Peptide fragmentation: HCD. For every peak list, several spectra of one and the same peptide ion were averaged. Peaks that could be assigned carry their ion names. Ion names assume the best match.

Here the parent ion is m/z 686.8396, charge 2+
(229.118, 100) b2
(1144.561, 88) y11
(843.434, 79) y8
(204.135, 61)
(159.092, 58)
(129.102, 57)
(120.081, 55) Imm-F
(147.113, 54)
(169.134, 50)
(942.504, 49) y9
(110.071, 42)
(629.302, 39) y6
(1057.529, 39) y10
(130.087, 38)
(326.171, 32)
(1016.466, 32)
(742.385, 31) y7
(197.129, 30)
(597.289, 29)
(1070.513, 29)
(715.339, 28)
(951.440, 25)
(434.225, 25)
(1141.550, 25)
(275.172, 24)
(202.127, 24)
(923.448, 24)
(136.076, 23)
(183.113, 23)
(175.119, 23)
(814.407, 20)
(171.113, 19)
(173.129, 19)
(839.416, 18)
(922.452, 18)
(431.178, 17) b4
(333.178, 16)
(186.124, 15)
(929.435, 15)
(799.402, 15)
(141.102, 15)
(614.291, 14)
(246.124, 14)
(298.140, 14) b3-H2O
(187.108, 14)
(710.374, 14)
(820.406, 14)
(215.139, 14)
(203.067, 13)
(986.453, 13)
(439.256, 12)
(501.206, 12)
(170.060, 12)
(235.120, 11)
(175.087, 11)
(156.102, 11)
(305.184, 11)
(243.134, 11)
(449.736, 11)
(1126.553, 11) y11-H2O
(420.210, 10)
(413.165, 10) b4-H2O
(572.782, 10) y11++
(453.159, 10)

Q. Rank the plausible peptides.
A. DLSDVTLGQFAGK and a sodium ion in place of a proton (+21.982 Da), position not fixed by the fragments
Probability correct: 99%

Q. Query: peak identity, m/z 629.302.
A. The peak at m/z 629.302 is the ion y6, which here means the last 6 residues (GQFAGK), charge 1+.

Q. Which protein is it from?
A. Thiol peroxidase (tpx, P0A862), residues 34 to 46.

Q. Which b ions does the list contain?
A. b2 and b4.

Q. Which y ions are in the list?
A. y6, y7, y8, y9, y10 and y11.